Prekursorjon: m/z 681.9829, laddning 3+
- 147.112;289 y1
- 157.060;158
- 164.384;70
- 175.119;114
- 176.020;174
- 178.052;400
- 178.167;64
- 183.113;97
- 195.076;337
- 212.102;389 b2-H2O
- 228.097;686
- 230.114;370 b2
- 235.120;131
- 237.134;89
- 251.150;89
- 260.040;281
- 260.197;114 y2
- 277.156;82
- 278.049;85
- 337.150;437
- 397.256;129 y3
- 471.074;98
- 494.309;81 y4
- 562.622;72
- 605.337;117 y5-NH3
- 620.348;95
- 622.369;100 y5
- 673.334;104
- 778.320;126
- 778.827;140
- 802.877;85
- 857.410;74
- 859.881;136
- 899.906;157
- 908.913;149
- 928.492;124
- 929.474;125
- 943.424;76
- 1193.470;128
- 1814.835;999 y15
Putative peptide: TQPN(-nh3)LDNC(cam)PFHDQPHLK (confidence 0.15); else TQPNLDN(-nh3)C(cam)PFHDQPHLK (confidence 0.15)

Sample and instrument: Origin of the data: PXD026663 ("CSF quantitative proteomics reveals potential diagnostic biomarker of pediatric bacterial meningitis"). The sample is from Homo sapiens. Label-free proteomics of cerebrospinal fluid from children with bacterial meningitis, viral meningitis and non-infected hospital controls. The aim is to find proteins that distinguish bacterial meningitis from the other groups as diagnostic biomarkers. Sample conditions: material: cerebrospinal fluid. Enzyme used for proteolysis: trypsin. Source instrument: Q Exactive. The peak lists were processed by MaxQuant, which moves fragments of known charge to their 1+ m/z.